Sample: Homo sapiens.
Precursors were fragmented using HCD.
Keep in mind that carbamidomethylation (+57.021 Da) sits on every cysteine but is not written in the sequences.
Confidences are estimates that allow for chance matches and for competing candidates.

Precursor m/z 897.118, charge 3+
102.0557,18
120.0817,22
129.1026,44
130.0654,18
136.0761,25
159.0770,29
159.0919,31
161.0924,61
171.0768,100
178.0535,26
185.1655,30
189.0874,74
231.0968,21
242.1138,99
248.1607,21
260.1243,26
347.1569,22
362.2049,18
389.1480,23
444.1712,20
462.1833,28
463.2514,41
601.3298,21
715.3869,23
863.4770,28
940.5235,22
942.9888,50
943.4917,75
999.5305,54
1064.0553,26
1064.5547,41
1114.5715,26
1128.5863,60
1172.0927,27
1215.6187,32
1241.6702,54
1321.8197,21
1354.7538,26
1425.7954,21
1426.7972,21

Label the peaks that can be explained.
248.1607,y2 +TK
362.2049,y3 +N
463.2514,y4 +T
940.5235,y8
1128.5863,y10 +GM
1241.6702,y11 +L
1354.7538,y12 +I
1425.7954,y13 +A
942.9888,y17²⁺
999.5305,y18²⁺ +L
1064.0553,y19²⁺ +E
1114.5715,y20²⁺ +T
1172.0927,y21²⁺ +D
189.0874,b2 +TS
260.1243,b3 +A
347.1569,b4 +S
462.1833,b5 +D
129.1026,y1-H2O
171.0768,b2-H2O
242.1138,b3-H2O
444.1712,b5-H2O
161.0924,a2
159.0770,int. SA
231.0968,int. TE
389.1480,int. LCD
102.0557,immonium E
943.4917,y17²⁺ iso1
1064.5547,y19²⁺ iso1
1426.7972,y13 iso1

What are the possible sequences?
#1 TSASDTELCDLAAILGMHNLITNTK (99%)

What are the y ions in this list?
y2, y3, y4, y8, y10, y11, y12, y13, y17, y18, y19, y20 and y21.